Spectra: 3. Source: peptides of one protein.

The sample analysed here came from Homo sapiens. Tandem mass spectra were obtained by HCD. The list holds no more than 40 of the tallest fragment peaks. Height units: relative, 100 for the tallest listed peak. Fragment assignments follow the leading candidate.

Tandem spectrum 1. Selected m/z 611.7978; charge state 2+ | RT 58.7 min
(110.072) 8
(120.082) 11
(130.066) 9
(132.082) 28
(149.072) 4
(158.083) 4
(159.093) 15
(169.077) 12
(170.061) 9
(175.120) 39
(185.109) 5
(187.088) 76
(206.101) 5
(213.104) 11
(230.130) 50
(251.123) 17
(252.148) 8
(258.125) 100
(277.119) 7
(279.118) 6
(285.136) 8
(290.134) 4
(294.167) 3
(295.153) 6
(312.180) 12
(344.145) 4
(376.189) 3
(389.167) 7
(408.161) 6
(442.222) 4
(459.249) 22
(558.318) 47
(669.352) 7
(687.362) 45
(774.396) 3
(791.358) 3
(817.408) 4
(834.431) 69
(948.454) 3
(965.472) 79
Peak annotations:
* 110.072 = immonium H
* 120.082 = immonium F
* 159.093 = immonium W
* 175.120 = y1
* 230.130 = a2
* 251.123 = MF-CO internal
* 258.125 = b2
* 277.119 = FE internal
* 279.118 = MF internal
* 285.136 = FH internal
* 294.167 = y2-H2O
* 295.153 = y2-NH3
* 312.180 = y2
* 376.189 = FEV internal
* 389.167 = b3
* 408.161 = MFE internal
* 442.222 = y3-NH3
* 459.249 = y3
* 558.318 = y4
* 669.352 = y5-H2O
* 687.362 = y5
* 817.408 = y6-NH3
* 834.431 = y6
* 948.454 = y7-NH3
* 965.472 = y7
ID: AWMFEVFHR
P(correct): 99%
Also possible: none close

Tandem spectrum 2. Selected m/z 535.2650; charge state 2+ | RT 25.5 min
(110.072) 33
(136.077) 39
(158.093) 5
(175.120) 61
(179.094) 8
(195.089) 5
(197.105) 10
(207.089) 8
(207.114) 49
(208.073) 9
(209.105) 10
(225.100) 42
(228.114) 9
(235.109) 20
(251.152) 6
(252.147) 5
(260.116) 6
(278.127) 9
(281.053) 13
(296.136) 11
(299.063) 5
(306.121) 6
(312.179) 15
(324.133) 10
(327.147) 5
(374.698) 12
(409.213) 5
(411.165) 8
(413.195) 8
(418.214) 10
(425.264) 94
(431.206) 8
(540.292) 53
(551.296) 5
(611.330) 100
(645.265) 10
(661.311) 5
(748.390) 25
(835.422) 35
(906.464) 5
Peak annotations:
* 110.072 = immonium H
* 136.077 = immonium Y
* 158.093 = y1-NH3
* 175.120 = y1
* 197.105 = SH-CO internal
* 207.089 = SH-H2O internal
* 207.114 = a2
* 209.105 = HA internal
* 225.100 = SH internal
* 235.109 = b2
* 251.152 = LH internal
* 278.127 = ASH-H2O internal
* 296.136 = ASH internal
* 312.179 = y2
* 324.133 = HAD internal
* 374.698 = y6 2+
* 409.213 = y7-H2O 2+
* 411.165 = SHAD internal
* 418.214 = y7 2+
* 425.264 = y3
* 540.292 = y4
* 611.330 = y5
* 645.265 = b6
* 748.390 = y6
* 835.422 = y7
* 906.464 = y8
ID: YASHADLHR
P(correct): 99%
Also possible: none close

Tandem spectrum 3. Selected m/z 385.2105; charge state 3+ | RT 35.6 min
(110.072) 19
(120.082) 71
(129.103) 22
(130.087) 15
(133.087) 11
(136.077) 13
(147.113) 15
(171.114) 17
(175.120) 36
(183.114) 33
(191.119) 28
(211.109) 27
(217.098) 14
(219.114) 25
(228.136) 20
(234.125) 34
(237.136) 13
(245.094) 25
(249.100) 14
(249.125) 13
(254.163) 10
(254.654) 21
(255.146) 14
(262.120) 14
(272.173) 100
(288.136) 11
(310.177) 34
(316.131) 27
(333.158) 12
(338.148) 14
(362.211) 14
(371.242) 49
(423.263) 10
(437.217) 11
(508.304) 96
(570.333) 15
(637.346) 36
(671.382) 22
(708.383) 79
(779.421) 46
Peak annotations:
* 110.072 = immonium H
* 120.082 = immonium F
* 175.120 = y1
* 191.119 = FA-CO internal
* 211.109 = b2-NH3
* 219.114 = FA internal
* 228.136 = b2
* 234.125 = NF-CO internal
* 237.136 = HV internal
* 254.163 = y2-H2O
* 254.654 = y4 2+
* 255.146 = y2-NH3
* 262.120 = NF internal
* 272.173 = y2
* 333.158 = NFA internal
* 338.148 = AEH internal
* 371.242 = y3
* 437.217 = AEHV internal
* 508.304 = y4
* 637.346 = y5
* 708.383 = y6
* 779.421 = y7
ID: LNFAAEHVPR
P(correct): 99%
Also possible: none close

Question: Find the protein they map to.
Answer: Ectonucleoside triphosphate diphosphohydrolase 4 (ENTPD4, Q9Y227).

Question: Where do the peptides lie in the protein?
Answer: LNFAAEHVPR (157-166), YASHADLHR (477-485), AWMFEVFHR (494-502).

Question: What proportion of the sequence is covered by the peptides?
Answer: 5% of the protein: 28 of 616 residues.